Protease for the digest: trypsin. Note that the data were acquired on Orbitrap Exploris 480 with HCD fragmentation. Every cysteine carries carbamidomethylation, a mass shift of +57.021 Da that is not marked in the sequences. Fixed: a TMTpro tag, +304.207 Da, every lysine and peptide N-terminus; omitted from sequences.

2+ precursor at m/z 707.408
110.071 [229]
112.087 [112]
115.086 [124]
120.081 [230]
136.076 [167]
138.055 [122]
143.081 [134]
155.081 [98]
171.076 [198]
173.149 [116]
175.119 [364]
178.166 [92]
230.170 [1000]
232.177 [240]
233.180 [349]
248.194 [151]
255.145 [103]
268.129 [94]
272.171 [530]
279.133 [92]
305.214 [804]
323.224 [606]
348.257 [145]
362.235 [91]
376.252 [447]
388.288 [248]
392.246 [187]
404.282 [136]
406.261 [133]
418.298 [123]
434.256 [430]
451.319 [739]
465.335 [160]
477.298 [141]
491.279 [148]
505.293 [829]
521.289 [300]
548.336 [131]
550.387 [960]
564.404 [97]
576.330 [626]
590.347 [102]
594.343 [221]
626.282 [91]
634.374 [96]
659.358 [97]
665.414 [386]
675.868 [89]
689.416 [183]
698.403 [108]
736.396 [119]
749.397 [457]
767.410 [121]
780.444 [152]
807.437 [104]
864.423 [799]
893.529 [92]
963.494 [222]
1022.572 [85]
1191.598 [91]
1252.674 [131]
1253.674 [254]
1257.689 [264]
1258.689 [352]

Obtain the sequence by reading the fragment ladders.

The neutral mass is 1412.801 Da for the 2+ precursor at m/z 707.408.

Here is the y series, read from the C-terminus and starting from water plus a proton (19.018):
y1 451.319: +432.301 = K(+304.21)
y2 550.387: +99.068 = V
y3 665.414: +115.027 = tentatively D
y4 780.444: +115.030 = D
y5 893.529: +113.085 = L/I
y6 1022.572: +129.043 = E
Beyond the last y ion, up to the whole peptide (MH+): 391.24 = S with the terminal +304.21

The b series is read from the N-terminus and starts from a proton (1.007):
b1 392.246: +391.239 = S with the terminal +304.21
b2 521.289: +129.043 = E
b3 634.374: +113.085 = L/I
b4 749.397: +115.023 = D
b5 864.423: +115.026 = tentatively D
b6 963.494: +99.071 = V
From the last b ion to the whole peptide (MH+, less water): 432.30 = K(+304.21)

Putting the steps together: SELD<115.026>VK. This is not a full sequence. Mass does not tell L from I, so L stands for either.

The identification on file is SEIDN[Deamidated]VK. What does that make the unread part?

N[Deamidated] accounts for the 115.026 gap (calc. 115.027).
Calculated mass 1412.801 Da; observed 1412.801 Da.

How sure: high, 99%
Fragment annotation: 305.214 whole tag, 392.246 b1, 451.319 y1, 521.289 b2, 550.387 y2, 634.374 b3, 665.414 y3, 698.403 p-18^2, 749.397 b4, 780.444 y4, 864.423 b5, 893.529 y5, 963.494 b6, 1022.572 y6